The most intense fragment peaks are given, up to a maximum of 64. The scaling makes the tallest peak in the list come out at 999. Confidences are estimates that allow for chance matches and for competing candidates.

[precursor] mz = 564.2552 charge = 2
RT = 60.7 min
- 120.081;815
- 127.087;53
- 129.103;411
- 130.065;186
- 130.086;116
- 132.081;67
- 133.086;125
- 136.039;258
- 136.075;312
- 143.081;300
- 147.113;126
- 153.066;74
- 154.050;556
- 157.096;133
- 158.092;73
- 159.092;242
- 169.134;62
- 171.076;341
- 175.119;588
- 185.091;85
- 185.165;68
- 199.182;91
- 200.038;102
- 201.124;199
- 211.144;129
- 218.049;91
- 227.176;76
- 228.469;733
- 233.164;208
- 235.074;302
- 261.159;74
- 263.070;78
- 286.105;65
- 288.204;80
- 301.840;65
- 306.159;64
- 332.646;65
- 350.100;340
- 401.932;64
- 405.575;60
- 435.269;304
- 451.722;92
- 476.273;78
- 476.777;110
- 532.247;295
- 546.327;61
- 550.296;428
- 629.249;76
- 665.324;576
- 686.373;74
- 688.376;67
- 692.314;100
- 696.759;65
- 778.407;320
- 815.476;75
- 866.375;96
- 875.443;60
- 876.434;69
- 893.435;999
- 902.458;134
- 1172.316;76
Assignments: 175.119 (y1 +R) | 288.204 (y2 +I) | 435.269 (y3 +F) | 550.296 (y4 +D) | 665.324 (y5 +D) | 778.407 (y6 +I) | 893.435 (y7 +D) | 235.074 (b2 +SM[+15.9949]) | 350.100 (b3 +D) | 158.092 (y1-NH3) | 171.076 (b2-CH4SO) | 233.164 (FI-CO internal) | 261.159 (FI internal) | 263.070 (M[+15.9949]D internal) | 120.081 (immonium F)
Sequence: SM[+15.9949]DIDDFIR
Confidence: 0.99
Modifications: oxidation on M2
Formula: C47H74N12O18S
Matched intensity: 46%
Bonds covered: 7 of 8
From protein: Dimethyladenosine transferase (DIMT1, Q9UNQ2)

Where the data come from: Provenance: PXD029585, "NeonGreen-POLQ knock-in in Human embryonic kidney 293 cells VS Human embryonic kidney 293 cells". This sample is of Homo sapiens origin. Recorded for this sample: strain: HEK-293T; material: nuclear extract; extract: mNeonGreen-Trap immunoprecipitation. Digestion protease: trypsin. Instrument and fragmentation method: Orbitrap Exploris 480, HCD.